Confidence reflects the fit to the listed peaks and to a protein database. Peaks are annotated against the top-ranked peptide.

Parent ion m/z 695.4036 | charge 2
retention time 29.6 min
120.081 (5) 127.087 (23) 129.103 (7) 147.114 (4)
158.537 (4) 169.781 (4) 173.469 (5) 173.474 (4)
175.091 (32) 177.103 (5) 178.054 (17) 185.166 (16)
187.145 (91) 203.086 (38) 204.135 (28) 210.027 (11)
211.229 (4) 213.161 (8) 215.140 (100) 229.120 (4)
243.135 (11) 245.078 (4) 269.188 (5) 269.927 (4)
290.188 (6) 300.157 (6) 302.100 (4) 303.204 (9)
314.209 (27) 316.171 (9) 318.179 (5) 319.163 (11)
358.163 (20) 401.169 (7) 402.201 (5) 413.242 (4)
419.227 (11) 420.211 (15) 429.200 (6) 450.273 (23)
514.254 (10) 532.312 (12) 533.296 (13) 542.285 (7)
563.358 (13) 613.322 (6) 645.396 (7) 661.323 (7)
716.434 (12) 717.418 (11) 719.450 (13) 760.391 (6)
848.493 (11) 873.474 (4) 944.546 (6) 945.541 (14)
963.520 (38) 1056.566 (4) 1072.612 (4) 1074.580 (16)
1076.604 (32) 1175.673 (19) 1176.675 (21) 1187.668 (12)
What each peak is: 120.081 (imm(F)) | 129.103 (y1-H2O) | 147.114 (y1) | 185.166 (LV-CO internal) | 187.145 (a2) | 204.135 (y2) | 213.161 (LV internal) | 215.140 (b2) | 229.120 (ID internal) | 245.078 (DE internal) | 302.100 (DEG internal) | 303.204 (y3) | 314.209 (b3) | 358.163 (IDE internal) | 401.169 (DEGV internal) | 450.273 (y4) | 563.358 (y5) | 645.396 (y6-NH3) | 719.450 (y7) | 848.493 (y8) | 963.520 (y9) | 1076.604 (y10) | 1175.673 (y11) | 1176.675 (y11 13C)
Likeliest peptide: TLVIDEGVIFVGK (prob. 99%)
Calculated mass: 1388.7915 Da
Mass error: +0.8 ppm
Residues whose order the peaks leave open: T1-L2, G7-V8
Likely also present: AMLEDIAILTNGK (2+, m/z 694.88): 203.086 (b2) | 316.171 (b3) | 318.179 (y3) | 419.227 (y4) | 532.312 (y5) | 716.434 (y7) | 944.546 (y9)

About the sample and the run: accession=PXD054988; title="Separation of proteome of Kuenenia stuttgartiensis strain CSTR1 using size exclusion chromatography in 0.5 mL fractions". The specimen is from Candidatus Kuenenia stuttgartensis. Experimental condition: run type: fraction series; strain: CSTR1; material: cell extract; extract: size exclusion fraction F18 (0.5 mL); fraction: F18. Proteins were digested with trypsin. Instrument = Orbitrap Fusion; fragmentation = HCD.